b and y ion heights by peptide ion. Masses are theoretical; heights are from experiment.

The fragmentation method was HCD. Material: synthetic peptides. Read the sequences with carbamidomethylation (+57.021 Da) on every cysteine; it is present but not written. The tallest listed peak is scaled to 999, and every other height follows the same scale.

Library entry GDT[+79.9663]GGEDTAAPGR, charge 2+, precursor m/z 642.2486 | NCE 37
mz 173.056 intensity 50 b2
mz 175.119 intensity 140 y1
mz 232.140 intensity 70 y2
mz 329.193 intensity 999 y3
mz 354.070 intensity 30 b3
mz 400.230 intensity 450 y4
mz 471.267 intensity 390 y5
mz 572.315 intensity 539 y6
mz 687.342 intensity 569 y7
mz 816.385 intensity 340 y8
mz 873.406 intensity 350 y9
mz 930.428 intensity 320 y10

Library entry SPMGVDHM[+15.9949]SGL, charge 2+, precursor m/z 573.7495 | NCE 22
mz 132.102 intensity 90 y1
mz 185.092 intensity 400 b2
mz 189.123 intensity 110 y2
mz 276.155 intensity 110 y3
mz 316.133 intensity 120 b3
mz 362.658 intensity 10 b7++
mz 373.154 intensity 160 b4
mz 423.191 intensity 90 y4
mz 436.175 intensity 210 b8++
mz 472.222 intensity 260 b5
mz 479.691 intensity 430 b9++
mz 481.707 intensity 619 y9++
mz 508.202 intensity 649 b10++
mz 530.234 intensity 999 y10++
mz 560.250 intensity 150 y5
mz 587.249 intensity 100 b6
mz 675.277 intensity 370 y6
mz 724.308 intensity 100 b7
mz 774.345 intensity 170 y7
mz 831.367 intensity 909 y8
mz 871.344 intensity 130 b8
mz 958.376 intensity 100 b9
mz 962.407 intensity 490 y9
mz 1015.397 intensity 80 b10

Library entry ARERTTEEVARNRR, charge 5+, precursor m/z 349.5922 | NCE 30
mz 175.119 intensity 10 y1
mz 228.146 intensity 40 b2
mz 257.148 intensity 60 b4++
mz 257.828 intensity 999 y6+++
mz 300.842 intensity 70 y7+++
mz 307.672 intensity 20 b5++
mz 343.856 intensity 40 y8+++
mz 357.188 intensity 20 b3
mz 358.196 intensity 70 b6++
mz 377.539 intensity 110 y9+++
mz 411.222 intensity 60 y10+++
mz 422.717 intensity 150 b7++
mz 450.760 intensity 10 y7++
mz 487.239 intensity 150 b8++
mz 506.269 intensity 10 y12+++
mz 515.281 intensity 10 y8++

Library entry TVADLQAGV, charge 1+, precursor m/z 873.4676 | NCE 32
mz 118.086 intensity 30 y1
mz 175.108 intensity 220 y2
mz 201.123 intensity 889 b2
mz 246.145 intensity 60 y3
mz 272.160 intensity 290 b3
mz 374.203 intensity 170 y4
mz 387.187 intensity 999 b4
mz 487.287 intensity 50 y5
mz 500.271 intensity 380 b5
mz 628.330 intensity 200 b6
mz 673.352 intensity 30 y7
mz 699.367 intensity 150 b7
mz 756.389 intensity 30 b8

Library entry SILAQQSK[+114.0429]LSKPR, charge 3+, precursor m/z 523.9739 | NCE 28
mz 175.119 intensity 20 y1
mz 201.123 intensity 200 b2
mz 272.172 intensity 40 y2
mz 314.207 intensity 50 b3
mz 385.245 intensity 20 b4
mz 400.267 intensity 10 y3
mz 421.764 intensity 10 y6++
mz 465.280 intensity 30 y7++
mz 487.299 intensity 30 y4
mz 529.309 intensity 60 y8++
mz 593.339 intensity 180 y9++
mz 600.383 intensity 20 y5
mz 628.857 intensity 519 y10++
mz 685.399 intensity 999 y11++
mz 728.394 intensity 30 b7
mz 842.521 intensity 10 y6
mz 929.553 intensity 20 y7
mz 1057.611 intensity 20 y8

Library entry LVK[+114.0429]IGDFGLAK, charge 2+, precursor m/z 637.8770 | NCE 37
mz 147.113 intensity 160 y1
mz 213.160 intensity 110 b2
mz 218.150 intensity 310 y2
mz 331.234 intensity 90 y3
mz 388.255 intensity 180 y4
mz 455.298 intensity 370 b3
mz 531.801 intensity 120 y9++
mz 535.324 intensity 470 y5
mz 568.382 intensity 30 b4
mz 581.335 intensity 30 y10++
mz 650.351 intensity 90 y6
mz 707.372 intensity 999 y7
mz 820.456 intensity 809 y8
mz 944.520 intensity 40 b8
mz 1062.594 intensity 380 y9
mz 1161.663 intensity 30 y10

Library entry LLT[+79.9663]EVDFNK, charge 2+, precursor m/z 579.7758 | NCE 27
mz 147.113 intensity 170 y1
mz 227.175 intensity 999 b2
mz 261.156 intensity 230 y2
mz 376.185 intensity 20 y6++
mz 408.189 intensity 120 b3
mz 408.224 intensity 310 y3
mz 523.251 intensity 869 y4
mz 537.232 intensity 150 b4
mz 622.320 intensity 739 y5
mz 636.300 intensity 90 b5
mz 751.362 intensity 729 y6
mz 932.376 intensity 909 y7
mz 1012.439 intensity 30 b8
mz 1045.460 intensity 250 y8

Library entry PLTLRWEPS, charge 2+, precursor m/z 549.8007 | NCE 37
mz 106.050 intensity 30 y1
mz 203.103 intensity 839 y2
mz 211.144 intensity 280 b2
mz 291.192 intensity 20 b5++
mz 312.192 intensity 90 b3
mz 384.232 intensity 10 b6++
mz 425.276 intensity 10 b4
mz 448.753 intensity 50 b7++
mz 497.279 intensity 10 b8++
mz 581.377 intensity 150 b5
mz 674.326 intensity 90 y5
mz 767.456 intensity 70 b6
mz 787.410 intensity 170 y6
mz 888.457 intensity 999 y7
mz 896.499 intensity 360 b7
mz 1001.541 intensity 460 y8